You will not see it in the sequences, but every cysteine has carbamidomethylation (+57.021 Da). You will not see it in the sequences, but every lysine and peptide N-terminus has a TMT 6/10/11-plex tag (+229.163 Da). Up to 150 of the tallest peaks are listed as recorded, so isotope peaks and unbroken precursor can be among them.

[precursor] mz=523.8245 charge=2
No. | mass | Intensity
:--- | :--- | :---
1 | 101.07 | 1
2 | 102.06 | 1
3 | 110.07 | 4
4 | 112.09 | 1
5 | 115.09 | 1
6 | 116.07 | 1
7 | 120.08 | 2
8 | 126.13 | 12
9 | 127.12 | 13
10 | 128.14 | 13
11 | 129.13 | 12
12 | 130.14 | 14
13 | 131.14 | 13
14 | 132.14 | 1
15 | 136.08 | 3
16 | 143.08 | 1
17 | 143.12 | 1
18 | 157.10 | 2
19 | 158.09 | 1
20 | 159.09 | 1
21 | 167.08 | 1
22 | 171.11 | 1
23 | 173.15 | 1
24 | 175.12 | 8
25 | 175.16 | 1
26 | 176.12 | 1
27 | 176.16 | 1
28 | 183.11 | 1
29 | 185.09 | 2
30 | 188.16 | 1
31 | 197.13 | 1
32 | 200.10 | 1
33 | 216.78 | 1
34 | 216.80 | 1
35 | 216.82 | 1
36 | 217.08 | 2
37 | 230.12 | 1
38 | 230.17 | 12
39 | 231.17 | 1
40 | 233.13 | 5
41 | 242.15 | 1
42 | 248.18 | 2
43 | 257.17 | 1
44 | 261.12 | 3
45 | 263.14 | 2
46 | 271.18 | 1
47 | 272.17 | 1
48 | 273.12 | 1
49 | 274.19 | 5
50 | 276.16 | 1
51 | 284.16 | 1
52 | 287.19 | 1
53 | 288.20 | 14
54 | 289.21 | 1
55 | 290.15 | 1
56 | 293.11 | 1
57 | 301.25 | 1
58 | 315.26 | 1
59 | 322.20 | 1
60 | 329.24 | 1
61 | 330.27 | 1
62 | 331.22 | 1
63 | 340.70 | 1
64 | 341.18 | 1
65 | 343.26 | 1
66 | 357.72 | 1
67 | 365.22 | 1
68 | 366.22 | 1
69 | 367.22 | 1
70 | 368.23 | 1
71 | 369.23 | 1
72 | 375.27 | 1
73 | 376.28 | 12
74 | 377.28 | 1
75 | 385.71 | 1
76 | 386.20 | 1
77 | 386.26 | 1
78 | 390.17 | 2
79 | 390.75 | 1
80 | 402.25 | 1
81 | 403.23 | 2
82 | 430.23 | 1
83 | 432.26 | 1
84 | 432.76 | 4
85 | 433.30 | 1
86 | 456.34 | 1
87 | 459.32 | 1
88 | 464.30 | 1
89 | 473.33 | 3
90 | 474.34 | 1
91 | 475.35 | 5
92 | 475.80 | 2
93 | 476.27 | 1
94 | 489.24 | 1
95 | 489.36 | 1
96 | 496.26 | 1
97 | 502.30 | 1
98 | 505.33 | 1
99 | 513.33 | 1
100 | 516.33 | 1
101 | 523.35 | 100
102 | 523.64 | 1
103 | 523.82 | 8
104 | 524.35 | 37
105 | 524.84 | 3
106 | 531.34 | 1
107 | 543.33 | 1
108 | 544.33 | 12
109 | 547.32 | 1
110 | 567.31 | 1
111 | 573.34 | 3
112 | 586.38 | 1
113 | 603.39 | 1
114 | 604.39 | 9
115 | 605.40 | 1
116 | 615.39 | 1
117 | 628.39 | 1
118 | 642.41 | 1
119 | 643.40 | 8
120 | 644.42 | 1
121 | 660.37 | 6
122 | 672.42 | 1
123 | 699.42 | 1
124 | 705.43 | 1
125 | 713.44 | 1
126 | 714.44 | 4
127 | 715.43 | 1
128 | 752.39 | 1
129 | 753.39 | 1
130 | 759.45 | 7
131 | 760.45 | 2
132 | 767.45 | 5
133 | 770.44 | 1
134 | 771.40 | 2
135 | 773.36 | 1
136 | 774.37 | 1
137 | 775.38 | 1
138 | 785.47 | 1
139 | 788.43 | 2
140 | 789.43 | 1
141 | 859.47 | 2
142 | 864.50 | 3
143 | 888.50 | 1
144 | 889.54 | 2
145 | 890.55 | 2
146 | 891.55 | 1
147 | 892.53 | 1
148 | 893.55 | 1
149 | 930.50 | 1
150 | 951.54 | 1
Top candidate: TTVLDLR (0.95)
Modified residues: only the fixed ones; Explained intensity: 30%; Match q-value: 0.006; Protein: AMSH-like protease (Stambpl1, M0RA63); Residues: 443-449; Neutral mass: 1045.634 Da
Labelled peaks:
175.12 y1 +R
288.20 y2 +L
403.23 y3 +D
615.39 y5 +VL
331.22 b1 +T
531.34 b3 +TV
644.42 b4 +L
759.45 b5 +D
158.09 y1-NH3
271.18 y2-NH3
386.20 y3-NH3
523.82 parent^2
112.09 Imm-R-NH3
230.17 tag ion
126.13 reporter ion
127.12 reporter ion
128.14 reporter ion
129.13 reporter ion
130.14 reporter ion
131.14 reporter ion
132.14 reporter ion+i
176.12 y1+i
231.17 tag ion+i
289.21 y2+i
760.45 b5+i

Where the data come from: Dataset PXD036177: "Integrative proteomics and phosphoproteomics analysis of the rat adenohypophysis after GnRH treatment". Organism: Rattus norvegicus. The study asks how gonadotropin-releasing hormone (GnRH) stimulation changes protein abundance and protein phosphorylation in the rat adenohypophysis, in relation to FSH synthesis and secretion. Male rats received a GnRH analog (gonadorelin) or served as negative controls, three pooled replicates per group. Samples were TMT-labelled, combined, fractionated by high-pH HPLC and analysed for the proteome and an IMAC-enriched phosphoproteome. Conditions of this sample: material: adenohypophysis; multiplexed conditions: negative control and GnRH (gonadorelin) treated. enzyme=trypsin. Precursors were fragmented using HCD; instrument: Q Exactive HF.